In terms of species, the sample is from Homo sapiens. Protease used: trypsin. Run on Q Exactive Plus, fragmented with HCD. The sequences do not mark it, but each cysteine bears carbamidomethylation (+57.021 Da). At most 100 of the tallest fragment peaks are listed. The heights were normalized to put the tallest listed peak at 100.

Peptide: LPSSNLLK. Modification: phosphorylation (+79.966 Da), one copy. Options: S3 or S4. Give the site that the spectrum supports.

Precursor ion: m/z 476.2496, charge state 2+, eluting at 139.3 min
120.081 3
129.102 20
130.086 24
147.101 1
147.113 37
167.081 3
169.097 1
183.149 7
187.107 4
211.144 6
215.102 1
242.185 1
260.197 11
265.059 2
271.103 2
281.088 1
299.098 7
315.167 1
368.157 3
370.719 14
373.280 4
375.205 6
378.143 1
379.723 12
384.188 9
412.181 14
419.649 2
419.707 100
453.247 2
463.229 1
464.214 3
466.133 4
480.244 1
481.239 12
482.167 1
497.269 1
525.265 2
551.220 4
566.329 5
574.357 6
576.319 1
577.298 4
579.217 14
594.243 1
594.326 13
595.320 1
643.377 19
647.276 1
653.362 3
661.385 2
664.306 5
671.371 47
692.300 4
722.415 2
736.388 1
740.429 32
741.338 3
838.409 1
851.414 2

It is S3, and not S4, that fits b3 at 378.143 and y5 at 574.357. The site of modification is S3; the peptide is LPS[+79.9663]SNLLK.

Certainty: confident, 98%
Peak identities: 129.102: y1-H2O, 130.086: y1-NH3, 147.113: y1, 183.149: a2, 211.144: b2, 242.185: y2-H2O, 260.197: y2, 265.059: PS[+79.9663] internal, 315.167: SNL internal, 370.719: y7-H3PO4++, 373.280: y3, 378.143: b3, 419.707: y7++, 466.133: PS[+79.9663]SN internal, 481.239: b5-H3PO4, 482.167: S[+79.9663]SNL internal, 551.220: a5, 574.357: y5, 579.217: b5, 594.326: b6-H3PO4, 643.377: y6-H3PO4, 664.306: a6, 692.300: b6, 740.429: y7-H3PO4, 838.409: y7